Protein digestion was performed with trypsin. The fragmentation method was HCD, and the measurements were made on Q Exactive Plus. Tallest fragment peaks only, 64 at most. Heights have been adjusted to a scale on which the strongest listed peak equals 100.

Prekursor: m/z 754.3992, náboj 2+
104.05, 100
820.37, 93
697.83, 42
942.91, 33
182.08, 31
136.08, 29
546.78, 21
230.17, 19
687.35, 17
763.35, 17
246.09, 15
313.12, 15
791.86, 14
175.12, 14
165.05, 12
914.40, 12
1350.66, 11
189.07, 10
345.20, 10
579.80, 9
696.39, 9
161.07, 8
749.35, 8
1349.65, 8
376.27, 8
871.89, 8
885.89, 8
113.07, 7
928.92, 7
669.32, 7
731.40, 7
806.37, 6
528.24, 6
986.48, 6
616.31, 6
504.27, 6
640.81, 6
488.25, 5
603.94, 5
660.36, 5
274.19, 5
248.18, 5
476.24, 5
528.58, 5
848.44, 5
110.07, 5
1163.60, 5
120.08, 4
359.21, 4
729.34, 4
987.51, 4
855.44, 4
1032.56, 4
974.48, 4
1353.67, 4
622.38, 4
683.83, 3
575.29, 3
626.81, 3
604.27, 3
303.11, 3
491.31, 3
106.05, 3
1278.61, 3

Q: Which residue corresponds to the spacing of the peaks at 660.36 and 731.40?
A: The distance between the peaks is 71.04, which fits the residue mass of alanine (A), 71.04.

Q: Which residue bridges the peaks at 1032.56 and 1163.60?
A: For a gap of 131.04, the match is methionine (M), with residue mass 131.04.

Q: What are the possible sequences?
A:
* (+229.16)-DMALAAQGFAQR (very high)

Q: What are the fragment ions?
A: 175.12: y1, 848.44: y8, 1032.56: y10, 1163.60: y11, 345.20: b1, 476.24: b2, 660.36: b4, 731.40: b5, 987.51: b8, 104.05: imm. M, 120.08: imm. F, 230.17: cleaved tag

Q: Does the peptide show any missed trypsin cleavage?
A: No, none.